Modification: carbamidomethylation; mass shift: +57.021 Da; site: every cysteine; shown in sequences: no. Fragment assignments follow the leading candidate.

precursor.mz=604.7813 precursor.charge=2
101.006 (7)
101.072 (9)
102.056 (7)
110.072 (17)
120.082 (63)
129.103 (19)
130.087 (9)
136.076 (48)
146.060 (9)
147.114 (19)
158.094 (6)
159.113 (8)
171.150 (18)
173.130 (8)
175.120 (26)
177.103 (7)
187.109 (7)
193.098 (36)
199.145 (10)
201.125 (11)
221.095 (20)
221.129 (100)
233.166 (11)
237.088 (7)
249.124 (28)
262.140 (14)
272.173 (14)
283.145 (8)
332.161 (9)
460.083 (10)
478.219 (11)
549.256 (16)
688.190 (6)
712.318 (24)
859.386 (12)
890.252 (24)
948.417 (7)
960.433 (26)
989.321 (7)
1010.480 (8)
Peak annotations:
| m/z | ion |
|---|---|
| 147.114 | y1 +K |
| 262.140 | y2 +D |
| 478.219 | y4 +SE |
| 549.256 | y5 +A |
| 712.318 | y6 +Y |
| 859.386 | y7 +F |
| 960.433 | y8 +T |
| 249.124 | b2 +TF |
| 129.103 | y1-H2O |
| 130.087 | y1-NH3 |
| 332.161 | b3-H2O |
| 221.129 | a2 |
| 102.056 | Imm-E |
| 120.082 | Imm-F |
| 136.076 | Imm-Y |
Call: TFTFYASEDK - 99%
Elemental formula: C56H77N11O19; Calculated mass: 1207.5397 Da; Error: +6.9 ppm; Intensity explained: 57%; Protein: Betaine--homocysteine S-methyltransferase 1 (BHMT, Q93088); Position in protein: 73-82; Taxon: Homo sapiens; Order not fixed by the main ion series: T1-F2, S7-E8

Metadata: Species sampled: Homo sapiens. Experimental condition: method: Q Exactive, LC-MS/MS. Fragmentation method: HCD.